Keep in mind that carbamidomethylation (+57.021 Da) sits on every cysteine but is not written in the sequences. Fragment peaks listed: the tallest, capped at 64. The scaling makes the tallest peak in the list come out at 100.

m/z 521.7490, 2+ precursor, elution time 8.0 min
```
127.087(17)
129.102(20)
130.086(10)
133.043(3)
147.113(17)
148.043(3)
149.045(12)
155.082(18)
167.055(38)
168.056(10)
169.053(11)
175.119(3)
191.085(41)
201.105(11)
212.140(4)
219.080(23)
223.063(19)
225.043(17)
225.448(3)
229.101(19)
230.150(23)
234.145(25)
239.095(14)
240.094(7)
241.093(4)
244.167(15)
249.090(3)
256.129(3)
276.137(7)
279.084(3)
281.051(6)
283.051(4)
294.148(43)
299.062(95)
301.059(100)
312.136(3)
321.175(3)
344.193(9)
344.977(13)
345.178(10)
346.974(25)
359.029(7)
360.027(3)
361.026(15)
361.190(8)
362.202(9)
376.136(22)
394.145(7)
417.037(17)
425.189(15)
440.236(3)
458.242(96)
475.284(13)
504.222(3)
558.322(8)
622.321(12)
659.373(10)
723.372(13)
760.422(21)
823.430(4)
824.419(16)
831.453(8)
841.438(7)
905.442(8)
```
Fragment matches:
ion	m/z
y1-18	129.102
y1-17	130.086
y1	147.113
b2-64	155.082
a2	191.085
b2	219.080
y2	234.145
b3-64	256.129
y3-18	344.193
y3-17	345.178
y3	362.202
y4	475.284
y5-64	558.322
y5	622.321
y6-64	659.373
y6	723.372
y7-64	760.422
y7	824.419
y8-64	831.453
Interpretation: M[+15.9949]ATTM[+15.9949]IQSK [0.99]
Modified residues: oxidation on M1 and oxidation on M5; Formula: C41H75N11O16S2; Calculated mass: 1041.4835 Da; Share of listed intensity explained: 28%; Bond coverage: 7 of 8; Organism: Homo sapiens; Neutral mass: 1041.483 Da

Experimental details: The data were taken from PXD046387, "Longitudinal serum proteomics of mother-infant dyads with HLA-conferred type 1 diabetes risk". The sample analysed here came from Homo sapiens. The sample: material: serum; clinical group: HLA-conferred type 1 diabetes risk. Protein digestion was performed with trypsin. Data were collected with HCD fragmentation on Q Exactive HF.